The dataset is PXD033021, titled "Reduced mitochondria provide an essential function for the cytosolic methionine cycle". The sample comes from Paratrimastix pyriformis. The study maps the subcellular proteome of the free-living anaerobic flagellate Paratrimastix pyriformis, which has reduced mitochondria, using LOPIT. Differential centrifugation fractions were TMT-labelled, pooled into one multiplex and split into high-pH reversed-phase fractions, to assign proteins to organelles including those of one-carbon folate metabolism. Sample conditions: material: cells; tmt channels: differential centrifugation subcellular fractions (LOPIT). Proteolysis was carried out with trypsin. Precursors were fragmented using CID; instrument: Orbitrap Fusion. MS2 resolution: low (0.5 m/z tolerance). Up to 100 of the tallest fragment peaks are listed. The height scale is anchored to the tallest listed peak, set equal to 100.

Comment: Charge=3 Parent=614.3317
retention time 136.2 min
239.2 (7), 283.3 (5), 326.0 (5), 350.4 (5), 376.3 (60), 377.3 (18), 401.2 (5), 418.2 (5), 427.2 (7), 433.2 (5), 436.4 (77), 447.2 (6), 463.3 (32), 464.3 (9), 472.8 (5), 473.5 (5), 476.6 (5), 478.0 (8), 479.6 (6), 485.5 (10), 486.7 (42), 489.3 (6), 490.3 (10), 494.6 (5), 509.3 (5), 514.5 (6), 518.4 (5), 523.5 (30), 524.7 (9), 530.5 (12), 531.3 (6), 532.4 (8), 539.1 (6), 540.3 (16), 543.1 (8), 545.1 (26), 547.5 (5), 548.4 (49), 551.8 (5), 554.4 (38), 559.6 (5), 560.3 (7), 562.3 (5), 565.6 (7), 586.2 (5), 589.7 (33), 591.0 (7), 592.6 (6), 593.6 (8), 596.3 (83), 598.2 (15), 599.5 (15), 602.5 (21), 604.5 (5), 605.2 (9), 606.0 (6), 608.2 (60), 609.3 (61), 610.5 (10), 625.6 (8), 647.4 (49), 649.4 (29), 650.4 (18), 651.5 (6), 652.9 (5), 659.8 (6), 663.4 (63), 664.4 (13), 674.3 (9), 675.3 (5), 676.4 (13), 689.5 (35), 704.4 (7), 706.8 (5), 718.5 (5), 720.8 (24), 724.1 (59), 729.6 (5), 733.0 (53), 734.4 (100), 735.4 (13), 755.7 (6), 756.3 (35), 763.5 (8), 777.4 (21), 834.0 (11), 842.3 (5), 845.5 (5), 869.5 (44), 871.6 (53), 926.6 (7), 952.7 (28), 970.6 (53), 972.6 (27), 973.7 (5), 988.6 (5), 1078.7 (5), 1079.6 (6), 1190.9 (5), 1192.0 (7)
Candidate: [TMT6plex]-YTDFLTHADFLLR (very strong, 99%)
Modified residues: a TMT 6/10/11-plex tag on the N-terminus
Chemical formula: C84[13C]4H130N19[15N]O23
Calculated monoisotopic mass: 1839.9722 Da
Error: +0.6 ppm
Intensity explained: 46%
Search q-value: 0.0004
From protein: Oxysterol-binding protein-related protein 8 (PAPYR_5827, A0ABQ8UJ28)
Residues: 102-114
What each peak is: 401.2 [y3]; 436.4 [y7 2+]; 486.7 [y8 2+]; 548.4 [y4]; 554.4 [b7 2+]; 589.7 [b8 2+]; 609.3 [b3]; 647.4 [b9 2+]; 663.4 [y5]; 664.4 [y5 M+1]; 674.3 [y11 2+]; 720.8 [b10 2+]; 734.4 [y6]; 735.4 [y6 M+1]; 756.3 [b4]; 777.4 [b11 2+]; 834.0 [b12 2+]; 869.5 [b5]; 871.6 [y7]; 970.6 [b6]; 972.6 [y8]; 973.7 [y8 M+1]